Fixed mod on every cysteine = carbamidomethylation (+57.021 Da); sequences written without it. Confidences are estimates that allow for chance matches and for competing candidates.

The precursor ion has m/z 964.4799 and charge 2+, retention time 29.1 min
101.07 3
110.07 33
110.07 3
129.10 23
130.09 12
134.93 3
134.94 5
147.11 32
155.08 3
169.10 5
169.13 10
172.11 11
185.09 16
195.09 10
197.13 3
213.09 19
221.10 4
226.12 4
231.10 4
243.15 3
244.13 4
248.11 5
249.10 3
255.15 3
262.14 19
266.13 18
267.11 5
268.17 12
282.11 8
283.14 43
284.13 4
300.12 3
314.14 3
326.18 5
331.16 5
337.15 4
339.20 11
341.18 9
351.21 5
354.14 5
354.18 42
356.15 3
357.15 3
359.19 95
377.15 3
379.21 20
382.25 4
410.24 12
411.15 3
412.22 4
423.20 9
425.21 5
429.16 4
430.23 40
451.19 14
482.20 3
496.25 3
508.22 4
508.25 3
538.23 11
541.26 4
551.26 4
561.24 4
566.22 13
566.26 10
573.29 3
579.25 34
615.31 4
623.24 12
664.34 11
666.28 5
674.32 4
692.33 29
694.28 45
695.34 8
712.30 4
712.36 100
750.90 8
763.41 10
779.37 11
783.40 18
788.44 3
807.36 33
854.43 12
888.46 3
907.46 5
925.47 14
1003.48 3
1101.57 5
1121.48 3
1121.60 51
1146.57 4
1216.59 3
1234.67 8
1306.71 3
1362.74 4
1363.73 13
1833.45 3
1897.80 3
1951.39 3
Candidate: DPSEHGALPVAAAPGQAPDK [99%]
Monoisotopic mass: 1926.9436 Da
Precursor mass error: +0.9 ppm
Matched intensity: 82%
Source protein: Breast carcinoma-amplified sequence 1 homolog (Bcas1, Q80YN3)
Organism: Mus musculus
Observed mass: 1926.945 Da
Residues the ladder does not order: D1-P2, P9-V10, G15-Q16
Ion assignments: 101.07 imm(Q); 110.07 imm(H); 129.10 y1-18; 130.09 y1-17; 147.11 y1; 155.08 int PG; 169.10 int AP; 169.13 int PV-28; 185.09 a2; 195.09 int HG; 197.13 int PV; 213.09 b2; 226.12 int APG; 244.13 y2-18; 249.10 int EH-18; 262.14 y2; 266.13 int HGA; 267.11 int EH; 268.17 int PVA; 282.11 b3-18; 283.14 int PGQ; 284.13 int APD; 300.12 b3; 314.14 int PSE; 339.20 int GALP; 341.18 y3-18; 354.14 int SEH; 354.18 int APGQ; 359.19 y3; 379.21 int HGAL; 410.24 int PVAAA; 411.15 b4-18; 412.22 y4-18; 429.16 b4; 430.23 y4; 451.19 int PSEH; 508.22 int PSEHG; 538.23 a5; 541.26 y5-17; 566.22 b5; 566.26 int PGQAPD; 573.29 b12(2+); 579.25 int PSEHGA; 615.31 y6; 623.24 b6; 666.28 a7; 694.28 b7; 695.34 y7-17; 712.36 y7; 779.37 a8; 783.40 y8; 807.36 b8; 854.43 y9; 907.46 y10-18; 925.47 y10; 1003.48 b10; 1121.60 y12; 1216.59 b13; 1234.67 y13; 1362.74 y15

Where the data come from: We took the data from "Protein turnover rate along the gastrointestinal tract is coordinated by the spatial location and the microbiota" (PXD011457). This sample is of Mus musculus origin. Sample details: treatment: germ-free. Proteolytic enzyme: trypsin. Spectra were acquired by HCD fragmentation.